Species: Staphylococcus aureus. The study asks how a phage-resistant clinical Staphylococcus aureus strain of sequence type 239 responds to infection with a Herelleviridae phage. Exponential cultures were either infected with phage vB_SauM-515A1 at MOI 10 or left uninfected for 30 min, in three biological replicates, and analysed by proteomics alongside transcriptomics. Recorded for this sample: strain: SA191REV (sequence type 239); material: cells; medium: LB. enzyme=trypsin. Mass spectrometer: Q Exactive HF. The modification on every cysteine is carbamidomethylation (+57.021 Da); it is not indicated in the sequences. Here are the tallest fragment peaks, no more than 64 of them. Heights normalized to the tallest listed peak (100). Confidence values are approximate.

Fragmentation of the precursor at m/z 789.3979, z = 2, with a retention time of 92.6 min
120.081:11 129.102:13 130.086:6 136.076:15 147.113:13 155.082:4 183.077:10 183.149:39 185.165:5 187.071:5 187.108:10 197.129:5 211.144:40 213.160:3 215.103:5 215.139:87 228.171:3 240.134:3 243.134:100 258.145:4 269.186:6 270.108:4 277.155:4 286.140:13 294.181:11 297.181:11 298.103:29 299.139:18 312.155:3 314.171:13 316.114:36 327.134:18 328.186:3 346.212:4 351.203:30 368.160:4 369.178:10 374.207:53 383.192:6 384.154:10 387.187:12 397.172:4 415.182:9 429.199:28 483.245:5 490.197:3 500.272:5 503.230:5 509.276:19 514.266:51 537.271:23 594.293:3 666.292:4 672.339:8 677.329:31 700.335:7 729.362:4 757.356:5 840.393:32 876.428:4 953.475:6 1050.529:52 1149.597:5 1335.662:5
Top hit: IEADVPIYYYGFK
Conf.: 99%
Runners-up: n/a
Modified residues: none; Chemical formula: C78H108N14O21; Calculated mass: 1576.7813 Da; Precursor error: -0.1 ppm; Explained intensity: 86%; Cleavages seen: 11 of 12; Stretches of unproven order: I1-E2
Interpreted peaks:
120.081,immonium F
129.102,y1-H2O
130.086,y1-NH3
136.076,immonium Y
147.113,y1
183.149,int(PI-CO)
187.071,int(AD)
187.108,int(DV-CO)
197.129,int(VP)
211.144,int(PI)
215.103,int(DV)
215.139,a2
243.134,b2
277.155,y2-NH3
286.140,int(ADV)
294.181,y2
298.103,int(EAD-H2O)
299.139,int(YY-CO)
312.155,int(DVP)
314.171,b3
316.114,int(EAD)
327.134,int(YY)
351.203,y3
368.160,int(YGF)
374.207,int(PIY)
383.192,int(ADVP)
384.154,int(YYG)
415.182,int(EADV)
429.199,b4
490.197,int(YYY)
514.266,y4
537.271,int(PIYY)
677.329,y5
700.335,int(PIYYY)
757.356,int(PIYYYG)
840.393,y6
953.475,y7
1050.529,y8
1149.597,y9
1335.662,y11